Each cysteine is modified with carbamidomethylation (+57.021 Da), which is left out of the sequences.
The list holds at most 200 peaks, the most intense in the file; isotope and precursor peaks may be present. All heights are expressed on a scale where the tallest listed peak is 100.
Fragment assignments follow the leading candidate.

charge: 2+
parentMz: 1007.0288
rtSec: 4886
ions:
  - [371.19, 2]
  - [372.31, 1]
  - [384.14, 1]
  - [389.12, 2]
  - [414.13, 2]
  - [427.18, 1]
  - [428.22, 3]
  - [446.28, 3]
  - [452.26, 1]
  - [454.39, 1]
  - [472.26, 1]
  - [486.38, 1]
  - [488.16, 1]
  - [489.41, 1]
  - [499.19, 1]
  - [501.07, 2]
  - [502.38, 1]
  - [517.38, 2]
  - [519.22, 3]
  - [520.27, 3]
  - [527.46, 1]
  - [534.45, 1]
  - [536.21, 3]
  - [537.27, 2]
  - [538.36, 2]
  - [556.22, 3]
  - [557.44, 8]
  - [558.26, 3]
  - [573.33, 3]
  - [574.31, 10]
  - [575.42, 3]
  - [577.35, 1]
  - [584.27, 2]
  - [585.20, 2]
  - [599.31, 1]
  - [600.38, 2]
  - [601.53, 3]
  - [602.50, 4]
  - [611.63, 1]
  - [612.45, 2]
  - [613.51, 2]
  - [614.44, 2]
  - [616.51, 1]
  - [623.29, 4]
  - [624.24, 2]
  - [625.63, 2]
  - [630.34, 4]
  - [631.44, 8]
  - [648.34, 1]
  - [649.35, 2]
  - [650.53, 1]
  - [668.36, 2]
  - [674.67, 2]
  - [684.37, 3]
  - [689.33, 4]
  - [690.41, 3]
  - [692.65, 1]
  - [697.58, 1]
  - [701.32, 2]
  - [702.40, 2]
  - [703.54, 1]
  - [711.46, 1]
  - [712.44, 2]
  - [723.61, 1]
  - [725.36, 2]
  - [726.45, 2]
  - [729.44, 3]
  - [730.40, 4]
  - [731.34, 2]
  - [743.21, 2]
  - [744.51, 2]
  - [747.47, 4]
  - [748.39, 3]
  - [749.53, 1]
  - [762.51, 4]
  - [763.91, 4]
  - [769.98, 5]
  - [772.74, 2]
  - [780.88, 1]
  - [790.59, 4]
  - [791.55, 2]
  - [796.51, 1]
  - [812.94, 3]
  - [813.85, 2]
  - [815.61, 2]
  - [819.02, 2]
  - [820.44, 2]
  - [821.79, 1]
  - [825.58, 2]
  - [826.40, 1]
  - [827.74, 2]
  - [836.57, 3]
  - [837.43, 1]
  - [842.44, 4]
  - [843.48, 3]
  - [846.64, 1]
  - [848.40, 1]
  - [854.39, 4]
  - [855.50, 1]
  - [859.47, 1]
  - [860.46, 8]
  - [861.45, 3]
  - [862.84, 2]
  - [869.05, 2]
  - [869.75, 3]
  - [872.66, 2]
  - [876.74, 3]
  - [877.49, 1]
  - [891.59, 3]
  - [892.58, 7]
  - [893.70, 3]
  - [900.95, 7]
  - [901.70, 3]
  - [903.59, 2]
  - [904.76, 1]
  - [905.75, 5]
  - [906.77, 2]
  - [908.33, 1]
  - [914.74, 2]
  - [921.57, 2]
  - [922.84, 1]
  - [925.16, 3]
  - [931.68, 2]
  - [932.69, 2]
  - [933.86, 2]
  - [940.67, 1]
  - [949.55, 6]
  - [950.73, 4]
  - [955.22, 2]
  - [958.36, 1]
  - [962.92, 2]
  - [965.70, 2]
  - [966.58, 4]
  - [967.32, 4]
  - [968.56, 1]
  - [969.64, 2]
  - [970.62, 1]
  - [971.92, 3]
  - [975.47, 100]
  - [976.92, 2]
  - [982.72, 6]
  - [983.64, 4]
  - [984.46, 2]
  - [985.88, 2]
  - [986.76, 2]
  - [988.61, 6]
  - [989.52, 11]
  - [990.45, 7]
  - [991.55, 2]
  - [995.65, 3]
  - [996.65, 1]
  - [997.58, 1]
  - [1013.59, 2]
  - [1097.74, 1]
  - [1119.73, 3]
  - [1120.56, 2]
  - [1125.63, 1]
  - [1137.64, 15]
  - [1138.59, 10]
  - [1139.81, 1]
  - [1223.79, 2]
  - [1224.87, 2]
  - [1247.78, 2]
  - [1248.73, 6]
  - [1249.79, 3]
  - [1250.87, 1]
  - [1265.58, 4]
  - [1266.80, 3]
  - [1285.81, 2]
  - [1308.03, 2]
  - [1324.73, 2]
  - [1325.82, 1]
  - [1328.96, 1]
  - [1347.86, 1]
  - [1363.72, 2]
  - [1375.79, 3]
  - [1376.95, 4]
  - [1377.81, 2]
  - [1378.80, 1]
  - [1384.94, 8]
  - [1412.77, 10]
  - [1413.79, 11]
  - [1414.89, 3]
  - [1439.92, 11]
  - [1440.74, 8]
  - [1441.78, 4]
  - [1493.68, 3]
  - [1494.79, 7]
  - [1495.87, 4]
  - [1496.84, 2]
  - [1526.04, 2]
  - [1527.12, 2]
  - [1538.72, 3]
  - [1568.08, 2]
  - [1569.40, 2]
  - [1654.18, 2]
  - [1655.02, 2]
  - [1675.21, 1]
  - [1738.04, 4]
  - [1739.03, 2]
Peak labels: y_4 at 446.28; y_5 at 574.31; y_6 at 689.33; y_7 at 790.59; y_8 at 903.59; y_10 at 1137.64; y_12 at 1412.77; b_5 at 601.53; b_10 at 1223.79; b_12 at 1439.92; b_15 at 1738.04; y_11-NH3 at 1248.73; b_5-NH3 at 584.27; b_6-H2O at 730.40; b_8-H2O at 995.65; a_5 at 573.33; y_5 13C at 575.42; y_7 13C at 791.55; y_8 13C at 904.76; b_8-H2O 13C at 996.65; y_10 13C at 1138.59; b_10 13C at 1224.87; y_11-NH3 13C at 1249.79; y_12 13C at 1413.79; b_12 13C at 1440.74; b_15 13C at 1739.03
Peptide matches:
* VLM(+15.99)QLFQHPLTDQGIEK (confidence 0.99)
Chemical formula: C90H145N23O27S | Bonds covered: 8 of 16 | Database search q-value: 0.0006 | Protein match: Probable transaldolase (tal, A0A7V9Z5J5) | Organism: Thermaerobacillus caldiproteolyticus | Measured neutral mass: 2012.043 Da

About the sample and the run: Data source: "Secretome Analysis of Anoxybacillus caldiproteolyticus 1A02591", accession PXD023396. The sample was prepared from Thermaerobacillus caldiproteolyticus. The sample: strain: 1A02591; material: culture supernatant (secretome); medium: casein medium (0.3% casein, 0.2% yeast extract, artificial seawater, pH 7.5); time: 12 h growth at 55°C; extract: TCA/acetone precipitated proteins, trypsin digest; genome: JAEILW000000000. Proteins were digested with trypsin. Fragmentation was carried out by CID, with LTQ Orbitrap Elite as the instrument. MS2 resolution: low (0.5 m/z tolerance).